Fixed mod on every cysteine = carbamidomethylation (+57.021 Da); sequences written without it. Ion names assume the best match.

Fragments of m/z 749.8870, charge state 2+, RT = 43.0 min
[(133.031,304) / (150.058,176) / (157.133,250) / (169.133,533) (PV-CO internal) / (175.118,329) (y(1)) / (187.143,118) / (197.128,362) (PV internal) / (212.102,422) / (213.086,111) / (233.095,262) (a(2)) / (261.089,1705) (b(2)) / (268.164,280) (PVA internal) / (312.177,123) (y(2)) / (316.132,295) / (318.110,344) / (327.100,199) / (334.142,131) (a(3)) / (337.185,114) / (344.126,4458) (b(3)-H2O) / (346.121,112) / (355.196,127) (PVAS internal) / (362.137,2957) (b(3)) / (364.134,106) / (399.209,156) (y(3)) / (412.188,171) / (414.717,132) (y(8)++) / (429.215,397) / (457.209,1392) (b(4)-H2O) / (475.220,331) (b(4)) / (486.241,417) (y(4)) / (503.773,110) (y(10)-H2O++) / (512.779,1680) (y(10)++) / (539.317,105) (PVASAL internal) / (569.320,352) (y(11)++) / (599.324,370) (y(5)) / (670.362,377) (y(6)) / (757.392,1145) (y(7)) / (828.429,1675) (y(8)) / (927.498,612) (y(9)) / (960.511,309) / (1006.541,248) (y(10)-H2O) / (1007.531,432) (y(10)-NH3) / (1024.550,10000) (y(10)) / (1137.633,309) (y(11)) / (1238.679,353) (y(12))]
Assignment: MQ(+0.98)TLPVASALSSHR
Confidence in the match: very high
Chemical formula: C63H107N19O21S
Theoretical neutral mass: 1497.7610 Da
Mass error: -1.0 ppm
Matched intensity: 90%
Neutral mass: 1497.759 Da

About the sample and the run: Biological source: Homo sapiens. Which fragmentation method? HCD.